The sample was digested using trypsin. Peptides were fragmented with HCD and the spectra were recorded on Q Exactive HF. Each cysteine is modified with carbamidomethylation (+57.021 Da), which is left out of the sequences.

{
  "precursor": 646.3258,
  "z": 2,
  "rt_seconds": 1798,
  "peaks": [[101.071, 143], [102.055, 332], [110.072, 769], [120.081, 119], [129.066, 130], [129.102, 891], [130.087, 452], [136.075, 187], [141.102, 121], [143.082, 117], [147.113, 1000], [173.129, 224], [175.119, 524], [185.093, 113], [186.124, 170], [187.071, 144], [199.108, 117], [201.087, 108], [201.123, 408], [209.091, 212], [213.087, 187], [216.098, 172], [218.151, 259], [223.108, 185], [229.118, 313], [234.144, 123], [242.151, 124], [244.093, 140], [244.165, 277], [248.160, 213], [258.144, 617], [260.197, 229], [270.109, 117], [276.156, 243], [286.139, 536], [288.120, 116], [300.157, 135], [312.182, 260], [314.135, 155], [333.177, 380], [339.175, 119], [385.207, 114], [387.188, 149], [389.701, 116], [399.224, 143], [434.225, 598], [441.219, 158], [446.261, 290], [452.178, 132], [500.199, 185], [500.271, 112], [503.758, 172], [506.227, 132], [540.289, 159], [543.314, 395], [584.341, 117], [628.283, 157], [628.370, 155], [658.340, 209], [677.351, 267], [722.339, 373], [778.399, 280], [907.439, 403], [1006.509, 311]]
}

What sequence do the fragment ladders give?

The precursor's neutral mass is 1290.637 Da, given m/z 646.3258 and charge 2+.

y series, read from the C-terminus, starting from water plus a proton (19.018):
y1 175.119: +156.101 = R
y2 312.182: +137.063 = H
y3 441.219: +129.037 = E
y4 540.289: +99.070 = V
y5 677.351: +137.062 = H
y6 778.399: +101.048 = T
y7 907.439: +129.040 = E
y8 1006.509: +99.070 = V
Remaining mass between the last y ion and MH+: 285.14 = a mass that would fit E + R, or V + W

b series | from N-terminus | start H+ (1.007):
b 286.139: +285.132 = a mass that would fit E + R, or V + W
b 385.207: +99.068 = V

Partial sequence: [gap 285.132]VETHVEHR.

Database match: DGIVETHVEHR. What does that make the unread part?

285.132: DGI, 285.132 by calculation
The peptide's calculated mass is 1290.632 Da.

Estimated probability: 99%
Peak annotations: {"102.06": "immonium E", "110.07": "immonium H", "175.12": "y1", "258.14": "a3", "286.14": "b3", "312.18": "y2", "339.18": "y5 2+", "385.21": "b4", "389.70": "y6 2+", "399.22": "int. GIVE", "441.22": "y3", "503.76": "y8 2+", "540.29": "y4", "677.35": "y5", "778.40": "y6", "907.44": "y7", "1006.51": "y8"}